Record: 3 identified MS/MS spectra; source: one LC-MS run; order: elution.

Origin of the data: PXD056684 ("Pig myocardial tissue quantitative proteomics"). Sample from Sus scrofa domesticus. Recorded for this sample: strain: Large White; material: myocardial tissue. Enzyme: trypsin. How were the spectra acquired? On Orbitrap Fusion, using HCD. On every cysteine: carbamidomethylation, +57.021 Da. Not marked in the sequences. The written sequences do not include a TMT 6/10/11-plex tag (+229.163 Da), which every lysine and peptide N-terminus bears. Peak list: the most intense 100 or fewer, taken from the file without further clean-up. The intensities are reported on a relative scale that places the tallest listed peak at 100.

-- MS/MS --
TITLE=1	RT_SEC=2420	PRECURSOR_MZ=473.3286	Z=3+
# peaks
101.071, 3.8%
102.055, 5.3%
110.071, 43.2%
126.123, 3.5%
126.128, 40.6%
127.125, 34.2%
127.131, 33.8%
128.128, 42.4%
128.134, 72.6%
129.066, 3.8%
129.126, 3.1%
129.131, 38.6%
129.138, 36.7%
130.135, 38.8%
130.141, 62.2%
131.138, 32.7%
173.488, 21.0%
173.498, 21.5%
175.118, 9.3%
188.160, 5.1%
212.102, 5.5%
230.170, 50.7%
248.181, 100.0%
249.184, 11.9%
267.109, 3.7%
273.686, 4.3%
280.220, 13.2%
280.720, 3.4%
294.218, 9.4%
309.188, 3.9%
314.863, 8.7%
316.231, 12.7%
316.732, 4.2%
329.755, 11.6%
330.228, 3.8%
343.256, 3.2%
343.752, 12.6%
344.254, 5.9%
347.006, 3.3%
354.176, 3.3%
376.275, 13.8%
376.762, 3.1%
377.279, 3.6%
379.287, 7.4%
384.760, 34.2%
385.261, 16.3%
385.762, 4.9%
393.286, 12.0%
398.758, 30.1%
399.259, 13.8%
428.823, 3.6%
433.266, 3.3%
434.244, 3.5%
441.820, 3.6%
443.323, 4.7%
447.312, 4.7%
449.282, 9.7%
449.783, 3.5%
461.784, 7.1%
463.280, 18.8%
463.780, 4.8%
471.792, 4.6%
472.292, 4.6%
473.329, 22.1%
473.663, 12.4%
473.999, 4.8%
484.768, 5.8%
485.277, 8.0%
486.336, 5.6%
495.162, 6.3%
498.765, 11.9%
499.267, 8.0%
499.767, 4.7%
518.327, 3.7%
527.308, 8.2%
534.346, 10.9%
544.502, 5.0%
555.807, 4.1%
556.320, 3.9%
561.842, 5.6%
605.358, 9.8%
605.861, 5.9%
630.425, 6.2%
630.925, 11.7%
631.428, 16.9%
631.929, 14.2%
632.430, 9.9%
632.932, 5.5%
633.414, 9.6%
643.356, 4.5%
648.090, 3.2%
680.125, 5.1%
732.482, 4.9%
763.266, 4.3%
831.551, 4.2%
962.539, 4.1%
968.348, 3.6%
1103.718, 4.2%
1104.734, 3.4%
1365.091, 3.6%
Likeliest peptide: KVVVSAK [90%]
Theoretical neutral mass: 1416.9637 Da | Share of listed intensity explained: 48% | Bond coverage: 6 of 6 | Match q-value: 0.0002 | Precursor neutral mass: 1416.964 Da
Fragment assignments:
376.275 → y1
447.312 → y2
534.346 → y3
633.414 → y4
732.482 → y5
831.551 → y6
294.218 → b1(2+)
343.752 → b2(2+)
393.286 → b3(2+)
486.336 → b5(2+)
473.329 → prec(3+)
230.170 → whole tag
126.123 → tag reporter
126.128 → tag reporter
127.125 → tag reporter
127.131 → tag reporter
128.128 → tag reporter
128.134 → tag reporter
129.126 → tag reporter
129.131 → tag reporter
129.138 → tag reporter
130.135 → tag reporter
130.141 → tag reporter
131.138 → tag reporter
344.254 → b2(2+) iso1
377.279 → y1 iso1
473.663 → prec(3+) iso1
473.999 → prec(3+) iso2

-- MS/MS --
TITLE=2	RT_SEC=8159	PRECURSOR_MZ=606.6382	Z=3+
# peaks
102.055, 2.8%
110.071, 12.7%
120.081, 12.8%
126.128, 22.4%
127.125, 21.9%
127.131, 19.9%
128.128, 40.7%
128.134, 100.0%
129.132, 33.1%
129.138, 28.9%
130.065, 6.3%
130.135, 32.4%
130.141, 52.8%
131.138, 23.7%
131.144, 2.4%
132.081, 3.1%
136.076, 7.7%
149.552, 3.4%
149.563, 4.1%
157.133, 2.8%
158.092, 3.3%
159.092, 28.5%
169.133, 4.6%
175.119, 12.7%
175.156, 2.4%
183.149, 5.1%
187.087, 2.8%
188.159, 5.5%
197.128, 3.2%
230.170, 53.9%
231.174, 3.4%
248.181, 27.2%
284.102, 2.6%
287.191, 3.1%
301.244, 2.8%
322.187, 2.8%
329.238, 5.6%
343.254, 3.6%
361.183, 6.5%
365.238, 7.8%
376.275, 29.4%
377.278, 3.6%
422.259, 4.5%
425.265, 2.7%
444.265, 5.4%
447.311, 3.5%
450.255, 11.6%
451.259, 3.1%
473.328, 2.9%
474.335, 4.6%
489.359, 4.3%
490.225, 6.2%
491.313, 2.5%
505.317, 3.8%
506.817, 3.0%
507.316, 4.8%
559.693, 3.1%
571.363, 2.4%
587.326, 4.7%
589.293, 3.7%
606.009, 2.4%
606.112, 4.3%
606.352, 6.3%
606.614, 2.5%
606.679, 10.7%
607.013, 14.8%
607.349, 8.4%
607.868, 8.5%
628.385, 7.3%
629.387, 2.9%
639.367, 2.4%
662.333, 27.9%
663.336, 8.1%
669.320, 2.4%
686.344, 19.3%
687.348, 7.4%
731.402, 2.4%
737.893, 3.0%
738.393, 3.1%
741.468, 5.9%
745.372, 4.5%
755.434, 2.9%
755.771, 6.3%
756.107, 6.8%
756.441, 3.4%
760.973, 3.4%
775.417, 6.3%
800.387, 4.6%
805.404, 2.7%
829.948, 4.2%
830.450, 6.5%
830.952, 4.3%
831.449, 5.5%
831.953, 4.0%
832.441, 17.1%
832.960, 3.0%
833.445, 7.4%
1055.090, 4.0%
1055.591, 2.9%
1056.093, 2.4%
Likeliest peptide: GYPDIGWNPVEGER [99%]
Theoretical neutral mass: 1816.8947 Da | Share of listed intensity explained: 64% | Bond coverage: 11 of 13 | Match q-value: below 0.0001 | Precursor neutral mass: 1816.893 Da
Fragment assignments:
175.119 → y1
361.183 → y3
490.225 → y4
589.293 → y5
686.344 → y6
800.387 → y7
287.191 → b1
450.255 → b2
662.333 → b4
775.417 → b5
832.441 → b6
158.092 → y1-NH3
669.320 → y6-NH3
422.259 → a2
102.055 → imm(E)
136.076 → imm(Y)
159.092 → imm(W)
230.170 → whole tag
126.128 → tag reporter
127.125 → tag reporter
127.131 → tag reporter
128.128 → tag reporter
128.134 → tag reporter
129.132 → tag reporter
129.138 → tag reporter
130.135 → tag reporter
130.141 → tag reporter
131.138 → tag reporter
131.144 → tag reporter
231.174 → whole tag iso1
451.259 → b2 iso1
663.336 → b4 iso1
687.348 → y6 iso1
833.445 → b6 iso1

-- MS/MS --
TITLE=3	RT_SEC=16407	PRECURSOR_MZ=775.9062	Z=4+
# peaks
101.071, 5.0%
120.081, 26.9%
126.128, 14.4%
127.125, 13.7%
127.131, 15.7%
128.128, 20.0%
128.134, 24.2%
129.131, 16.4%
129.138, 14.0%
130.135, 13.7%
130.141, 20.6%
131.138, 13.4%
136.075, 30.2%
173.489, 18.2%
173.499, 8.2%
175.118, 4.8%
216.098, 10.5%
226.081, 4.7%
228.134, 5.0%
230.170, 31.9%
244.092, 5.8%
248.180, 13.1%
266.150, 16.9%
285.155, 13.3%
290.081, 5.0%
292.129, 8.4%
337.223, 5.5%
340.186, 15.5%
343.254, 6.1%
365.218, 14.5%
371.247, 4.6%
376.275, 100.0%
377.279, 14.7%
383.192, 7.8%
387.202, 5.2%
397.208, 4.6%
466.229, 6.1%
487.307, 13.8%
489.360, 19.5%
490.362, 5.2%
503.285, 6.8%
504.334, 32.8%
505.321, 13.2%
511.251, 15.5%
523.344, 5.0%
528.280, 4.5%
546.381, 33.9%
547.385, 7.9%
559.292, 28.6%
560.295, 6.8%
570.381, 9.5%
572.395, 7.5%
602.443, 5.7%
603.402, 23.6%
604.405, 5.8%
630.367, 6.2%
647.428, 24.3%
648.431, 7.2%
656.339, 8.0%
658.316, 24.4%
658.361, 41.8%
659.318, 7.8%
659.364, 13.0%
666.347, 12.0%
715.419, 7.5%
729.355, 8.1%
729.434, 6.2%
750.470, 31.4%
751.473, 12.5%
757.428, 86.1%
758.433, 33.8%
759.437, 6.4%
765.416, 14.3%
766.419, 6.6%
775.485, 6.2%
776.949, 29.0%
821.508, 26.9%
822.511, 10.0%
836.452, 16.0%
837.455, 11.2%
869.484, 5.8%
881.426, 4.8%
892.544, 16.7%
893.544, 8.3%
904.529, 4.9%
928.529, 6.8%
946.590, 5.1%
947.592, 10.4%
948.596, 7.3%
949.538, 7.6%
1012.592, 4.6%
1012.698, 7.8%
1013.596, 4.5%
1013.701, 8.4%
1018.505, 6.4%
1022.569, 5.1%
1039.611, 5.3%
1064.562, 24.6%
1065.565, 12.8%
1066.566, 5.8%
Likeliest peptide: AEEVVPPAVYQFSQYVCEQTGLK [99%]
Theoretical neutral mass: 3099.5993 Da | Share of listed intensity explained: 56% | Bond coverage: 10 of 22 | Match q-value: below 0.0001 | Precursor neutral mass: 3099.596 Da
Fragment assignments:
376.275 → y1
489.360 → y2
546.381 → y3
647.428 → y4
904.529 → y6
1064.562 → y7
559.292 → b3
658.361 → b4
757.428 → b5
1022.569 → b8
630.367 → a4
729.434 → a5
266.150 → PPA internal
365.218 → VPPA internal
528.280 → PPAVY internal
656.339 → PPAVYQ internal
101.071 → imm(Q)
120.081 → imm(F)
136.075 → imm(Y)
230.170 → whole tag
126.128 → tag reporter
127.125 → tag reporter
127.131 → tag reporter
128.128 → tag reporter
128.134 → tag reporter
129.131 → tag reporter
129.138 → tag reporter
130.135 → tag reporter
130.141 → tag reporter
131.138 → tag reporter
377.279 → y1 iso1
490.362 → y2 iso1
547.385 → y3 iso1
560.295 → b3 iso1
648.431 → y4 iso1
659.364 → b4 iso1
758.433 → b5 iso1
759.437 → b5 iso2
1065.565 → y7 iso1
1066.566 → y7 iso2